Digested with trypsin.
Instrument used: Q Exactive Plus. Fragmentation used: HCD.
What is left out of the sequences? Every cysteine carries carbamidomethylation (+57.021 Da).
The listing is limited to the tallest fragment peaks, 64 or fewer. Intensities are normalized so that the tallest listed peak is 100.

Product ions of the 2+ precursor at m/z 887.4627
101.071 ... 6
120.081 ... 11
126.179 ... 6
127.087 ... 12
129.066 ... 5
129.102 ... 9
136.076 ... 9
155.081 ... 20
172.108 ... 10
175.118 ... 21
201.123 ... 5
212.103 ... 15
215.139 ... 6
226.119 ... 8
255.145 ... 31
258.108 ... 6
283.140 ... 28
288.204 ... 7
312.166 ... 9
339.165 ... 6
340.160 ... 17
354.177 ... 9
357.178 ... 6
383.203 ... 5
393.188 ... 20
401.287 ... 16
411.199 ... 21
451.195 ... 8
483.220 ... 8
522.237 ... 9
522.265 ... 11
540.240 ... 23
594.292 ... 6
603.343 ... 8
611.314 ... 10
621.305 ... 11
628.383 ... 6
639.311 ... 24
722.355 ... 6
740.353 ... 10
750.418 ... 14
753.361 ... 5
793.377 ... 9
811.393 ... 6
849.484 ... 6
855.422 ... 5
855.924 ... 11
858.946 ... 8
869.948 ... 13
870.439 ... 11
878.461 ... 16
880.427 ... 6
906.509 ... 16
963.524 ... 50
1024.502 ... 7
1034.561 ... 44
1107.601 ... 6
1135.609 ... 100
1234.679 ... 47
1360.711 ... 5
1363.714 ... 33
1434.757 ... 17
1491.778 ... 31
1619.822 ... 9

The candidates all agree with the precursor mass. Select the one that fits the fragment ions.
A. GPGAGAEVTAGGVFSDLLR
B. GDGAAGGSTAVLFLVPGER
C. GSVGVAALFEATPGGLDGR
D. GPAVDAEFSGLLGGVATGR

Candidate A.

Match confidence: 99%
What each peak is: 175.118 is y1, 288.204 is y2, 401.287 is y3, 603.343 is y5, 750.418 is y6, 849.484 is y7, 906.509 is y8, 963.524 is y9, 1034.561 is y10, 1135.609 is y11, 1234.679 is y12, 1363.714 is y13, 1434.757 is y14, 1491.778 is y15, 1619.822 is y17, 858.946 is y18++, 155.081 is b2, 212.103 is b3, 283.140 is b4, 340.160 is b5, 411.199 is b6, 540.240 is b7, 639.311 is b8, 740.353 is b9, 811.393 is b10, 1024.502 is b13, 393.188 is b6-H2O, 522.237 is b7-H2O, 621.305 is b8-H2O, 722.355 is b9-H2O, 793.377 is b10-H2O, 127.087 is a2, 255.145 is a4, 312.166 is a5, 383.203 is a6, 611.314 is a8, 878.461 is precursor-H2O++, 101.071 is GA-CO internal, 129.066 is GA internal, 201.123 is VT internal, 226.119 is PGA internal, 258.108 is GAE internal, 354.177 is PGAGA internal, 357.178 is GAEV internal, 483.220 is PGAGAE internal, 120.081 is Imm-F